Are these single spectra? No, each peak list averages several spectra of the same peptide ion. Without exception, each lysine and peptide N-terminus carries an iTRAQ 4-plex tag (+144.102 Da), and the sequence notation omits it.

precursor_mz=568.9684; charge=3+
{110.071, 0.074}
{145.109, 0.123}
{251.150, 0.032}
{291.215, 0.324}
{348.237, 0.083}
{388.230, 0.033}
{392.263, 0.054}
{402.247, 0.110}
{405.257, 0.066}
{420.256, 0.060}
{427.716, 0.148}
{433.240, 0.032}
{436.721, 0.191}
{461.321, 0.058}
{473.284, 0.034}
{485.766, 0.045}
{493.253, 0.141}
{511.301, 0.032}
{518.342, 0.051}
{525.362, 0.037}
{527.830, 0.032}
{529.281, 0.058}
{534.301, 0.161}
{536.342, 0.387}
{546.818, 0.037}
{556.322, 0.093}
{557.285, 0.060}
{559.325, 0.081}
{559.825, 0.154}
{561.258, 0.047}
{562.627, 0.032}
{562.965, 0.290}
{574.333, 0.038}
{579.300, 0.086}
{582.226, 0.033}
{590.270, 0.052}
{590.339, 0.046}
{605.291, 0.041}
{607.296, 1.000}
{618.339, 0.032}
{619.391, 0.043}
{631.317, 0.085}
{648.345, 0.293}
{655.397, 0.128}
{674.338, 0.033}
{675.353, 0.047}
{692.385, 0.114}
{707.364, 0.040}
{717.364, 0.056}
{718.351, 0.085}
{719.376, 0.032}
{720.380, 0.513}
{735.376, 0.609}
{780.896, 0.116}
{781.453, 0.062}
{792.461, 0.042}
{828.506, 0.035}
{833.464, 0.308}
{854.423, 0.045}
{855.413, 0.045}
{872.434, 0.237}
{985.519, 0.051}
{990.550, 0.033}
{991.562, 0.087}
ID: FSNNILHSNNEK
Probability: 0.99
Molecular formula: C68[13C]6H117N21[15N]2O23; Calculated monoisotopic mass: 1703.8835 Da; Matched intensity: 70%; Backbone bonds with an ion: 10 of 11; Order not shown by the fragments: S2-N3
Assignments:
  291.215 y1
  420.256 y2
  534.301 y3
  648.345 y4
  735.376 y5
  872.434 y6
  436.721 y6(2+)
  985.519 y7
  707.364 y11(2+)
  493.253 b3
  607.296 b4
  720.380 b5
  833.464 b6
  485.766 b7(2+)
  529.281 b8(2+)
  402.247 y2-H2O
  631.317 y4-NH3
  717.364 y5-H2O
  718.351 y5-NH3
  854.423 y6-H2O
  855.413 y6-NH3
  427.716 y6-H2O(2+)
  590.270 b4-NH3
  579.300 a4
  692.385 a5
  562.965 precursor-H2O(3+)
  251.150 internal-LH
  110.071 Imm-H
  145.109 cleaved tag

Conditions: Organism of origin: Plasmodium falciparum. Fragmentation by HCD.